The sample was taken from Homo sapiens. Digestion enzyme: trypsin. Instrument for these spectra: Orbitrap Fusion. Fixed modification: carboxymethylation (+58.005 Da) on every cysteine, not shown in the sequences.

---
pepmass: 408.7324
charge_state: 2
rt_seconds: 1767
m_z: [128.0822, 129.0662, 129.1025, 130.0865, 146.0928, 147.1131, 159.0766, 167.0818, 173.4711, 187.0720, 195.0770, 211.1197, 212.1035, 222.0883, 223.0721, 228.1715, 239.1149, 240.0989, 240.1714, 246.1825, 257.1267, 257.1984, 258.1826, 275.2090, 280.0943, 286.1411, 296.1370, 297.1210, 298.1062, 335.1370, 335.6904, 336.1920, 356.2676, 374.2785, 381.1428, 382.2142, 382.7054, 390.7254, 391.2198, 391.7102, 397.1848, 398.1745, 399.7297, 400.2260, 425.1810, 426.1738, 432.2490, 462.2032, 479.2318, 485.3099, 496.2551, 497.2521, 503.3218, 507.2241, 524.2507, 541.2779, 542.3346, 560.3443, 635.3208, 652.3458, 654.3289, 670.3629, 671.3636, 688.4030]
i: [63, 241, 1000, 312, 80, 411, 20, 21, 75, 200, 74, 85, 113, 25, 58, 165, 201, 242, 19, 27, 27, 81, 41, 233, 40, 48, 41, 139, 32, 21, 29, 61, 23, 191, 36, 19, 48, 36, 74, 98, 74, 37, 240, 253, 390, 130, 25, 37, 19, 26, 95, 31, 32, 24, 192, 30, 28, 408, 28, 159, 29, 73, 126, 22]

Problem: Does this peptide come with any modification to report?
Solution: Nope.

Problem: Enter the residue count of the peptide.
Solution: Residue count: 7.

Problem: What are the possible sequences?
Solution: QQGEVKK
Match confidence: 99%
Other possibilities: n/a

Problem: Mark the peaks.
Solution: 129.1025: y1-H2O, 130.0865: y1-NH3, 147.1131: y1, 159.0766: int(GE-CO), 187.0720: int(GE), 228.1715: int(VK), 239.1149: b2-H2O, 240.0989: b2-NH3, 257.1267: b2, 257.1984: y2-H2O, 258.1826: y2-NH3, 275.2090: y2, 286.1411: int(GEV), 296.1370: b3-H2O, 297.1210: b3-NH3, 336.1920: y6-NH3^2+, 356.2676: y3-H2O, 374.2785: y3, 399.7297: p-H2O^2+, 400.2260: p-NH3^2+, 425.1810: b4-H2O, 485.3099: y4-H2O, 503.3218: y4, 524.2507: b5-H2O, 542.3346: y5-H2O, 560.3443: y5, 652.3458: b6-H2O, 688.4030: y6